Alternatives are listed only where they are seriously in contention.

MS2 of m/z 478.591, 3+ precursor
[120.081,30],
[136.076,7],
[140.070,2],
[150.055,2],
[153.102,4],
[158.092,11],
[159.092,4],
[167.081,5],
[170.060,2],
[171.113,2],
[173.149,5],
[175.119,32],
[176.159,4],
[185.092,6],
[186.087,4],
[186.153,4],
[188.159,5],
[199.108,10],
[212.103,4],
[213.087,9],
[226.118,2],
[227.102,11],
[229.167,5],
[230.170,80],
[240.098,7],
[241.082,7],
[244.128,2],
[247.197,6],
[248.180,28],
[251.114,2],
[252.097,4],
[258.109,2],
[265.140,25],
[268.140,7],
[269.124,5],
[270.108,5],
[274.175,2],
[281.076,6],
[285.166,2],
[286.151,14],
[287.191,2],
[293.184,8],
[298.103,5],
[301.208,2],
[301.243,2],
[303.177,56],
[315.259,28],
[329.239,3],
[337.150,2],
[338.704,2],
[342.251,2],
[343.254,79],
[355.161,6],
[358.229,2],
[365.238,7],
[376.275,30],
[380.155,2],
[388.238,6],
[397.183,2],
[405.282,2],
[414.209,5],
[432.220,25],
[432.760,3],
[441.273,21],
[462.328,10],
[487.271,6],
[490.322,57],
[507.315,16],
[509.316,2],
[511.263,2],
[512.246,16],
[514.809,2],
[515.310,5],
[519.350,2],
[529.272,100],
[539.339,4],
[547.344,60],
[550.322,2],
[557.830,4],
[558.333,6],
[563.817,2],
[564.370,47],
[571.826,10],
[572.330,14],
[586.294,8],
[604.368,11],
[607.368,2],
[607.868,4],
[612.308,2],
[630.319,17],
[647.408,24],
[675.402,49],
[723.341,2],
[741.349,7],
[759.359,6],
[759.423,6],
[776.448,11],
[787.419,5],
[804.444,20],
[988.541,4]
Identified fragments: 175.119 [y1+ +R], 303.177 [y2+ +Q], 432.220 [y3+ +E], 529.272 [y4+ +P], 265.140 [y4++], 630.319 [y5+ +T], 759.359 [y6+ +E], 343.254 [b1+ +[TMT6plex]-L], 490.322 [b2+ +F], 547.344 [b3+ +G], 675.402 [b4+ +Q], 804.444 [b5+ +E], 158.092 [y1-NH3+], 285.166 [y2-H2O+], 286.151 [y2-NH3+], 414.209 [y3-H2O+], 511.263 [y4-H2O+], 512.246 [y4-NH3+], 612.308 [y5-H2O+], 741.349 [y6-H2O+], 787.419 [b5-NH3+], 315.259 [a1+], 462.328 [a2+], 519.350 [a3+], 647.408 [a4+], 776.448 [a5+], 171.113 [internal TP-CO], 186.087 [internal GQ], 199.108 [internal TP], 227.102 [internal PE], 240.098 [internal QE-H2O], 258.109 [internal QE], 337.150 [internal PEQ-H2O], 355.161 [internal PEQ], 120.081 [immonium F], 230.170 [cleaved tag]
Top candidate: [TMT6plex]-LFGQETPEQR
Conf.: 99%
Modifications: a TMT 6/10/11-plex tag on the N-terminus
Calculated mass: 1432.7513 Da
Share of listed intensity explained: 67%
Bond coverage: 9 of 9
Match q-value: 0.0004
Protein: Sorting nexin-4 (SNX4, O95219)
Protein positions: 362-371
Organism: Homo sapiens
Precursor neutral mass: 1432.751 Da

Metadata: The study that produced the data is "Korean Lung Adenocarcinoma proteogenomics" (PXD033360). Sampled organism(s): Homo sapiens. Experimental condition: material: lung tissue; clinical group: never-smoker lung adenocarcinoma without EGFR or ALK alteration; extract: tryptic peptides, high-pH reversed-phase fraction, global proteome; fraction: 20. The proteins underwent trypsin digestion. MS2 spectra: HCD, acquired on Q Exactive.